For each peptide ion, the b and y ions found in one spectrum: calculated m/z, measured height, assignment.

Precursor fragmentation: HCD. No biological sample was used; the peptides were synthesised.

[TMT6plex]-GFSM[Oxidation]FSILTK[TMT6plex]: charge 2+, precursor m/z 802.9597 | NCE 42
287.192 76 b1
376.276 100 y1
434.260 52 b2
477.323 88 y2
521.292 60 b3
590.407 64 y3
668.328 9 b4
703.492 24 y4
790.524 22 y5
815.396 3 b5
902.428 5 b6
937.592 13 y6
1015.512 2 b7

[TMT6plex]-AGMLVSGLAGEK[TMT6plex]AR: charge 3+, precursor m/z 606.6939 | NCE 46
175.119 40 y1
246.156 7 y2
301.207 22 b1
302.211 7 y3 2+
358.229 45 b2
395.243 3 y5 2+
430.761 3 y6 2+
487.303 4 y7 2+
489.269 100 b3
515.814 3 y8 2+
559.330 6 y9 2+
602.353 74 b4
608.864 3 y10 2+
665.406 2 y11 2+
701.422 21 b5
732.457 2 y4
759.437 3 y13 2+
788.454 13 b6
789.478 12 y5
845.475 18 b7
860.515 13 y6
958.559 4 b8
973.599 3 y7
1029.596 2 b9
1030.621 10 y8
1086.618 1 b10
1117.653 23 y9
1215.661 1 b11
1216.721 10 y10
1329.805 4 y11
1517.867 1 y13

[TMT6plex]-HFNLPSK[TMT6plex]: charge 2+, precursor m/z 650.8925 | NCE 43
367.229 57 b1
376.276 35 y1
463.308 11 y2
514.298 22 b2
560.361 100 y3
628.340 56 b3
673.445 15 y4
741.424 18 b4
787.488 10 y5
925.509 2 b6
934.556 14 y6